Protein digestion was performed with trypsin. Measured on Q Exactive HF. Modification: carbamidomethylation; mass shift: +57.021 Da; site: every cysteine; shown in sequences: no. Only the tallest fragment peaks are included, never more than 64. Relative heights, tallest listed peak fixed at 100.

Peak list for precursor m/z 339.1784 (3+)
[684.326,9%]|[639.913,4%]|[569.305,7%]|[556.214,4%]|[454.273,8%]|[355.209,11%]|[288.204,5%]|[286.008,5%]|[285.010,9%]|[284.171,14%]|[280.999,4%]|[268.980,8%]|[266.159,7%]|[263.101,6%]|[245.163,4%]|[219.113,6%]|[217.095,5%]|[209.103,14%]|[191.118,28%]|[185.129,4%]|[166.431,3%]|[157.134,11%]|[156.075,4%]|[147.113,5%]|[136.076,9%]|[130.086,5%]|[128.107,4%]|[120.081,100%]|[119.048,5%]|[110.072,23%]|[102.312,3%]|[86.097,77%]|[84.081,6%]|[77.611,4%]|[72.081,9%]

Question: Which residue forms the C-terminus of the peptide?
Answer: K (lysine).

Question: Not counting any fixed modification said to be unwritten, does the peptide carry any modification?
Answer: Modifications to report: none.

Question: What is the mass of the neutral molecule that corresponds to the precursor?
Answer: From (m/z − 1.00728) × 3 we get 1014.513 Da.

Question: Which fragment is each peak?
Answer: 120.081 = F immonium, 86.097 = L/I immonium, 191.118 = internal AF-CO, 110.072 = H immonium, 284.171 = y2+, 209.103 = internal AH, 355.209 = y3+, 157.134 = a2+, 684.326 = y6+, 72.081 = V immonium, 454.273 = y4+, 569.305 = y5+, 266.159 = y2-H2O+, 84.081 = K-NH3 immonium, 263.101 = internal FD, 219.113 = internal AF, 147.113 = y1+, 130.086 = y1-NH3+, 185.129 = b2+

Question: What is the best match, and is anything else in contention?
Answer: IAFDDVAHK, confident, 99%

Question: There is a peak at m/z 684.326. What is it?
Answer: The m/z 684.326 peak is y6+, meaning the last 6 residues (DDVAHK), charge 1+.

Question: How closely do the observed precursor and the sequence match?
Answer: The m/z calculates to 339.1784, so the error is -0.1 ppm.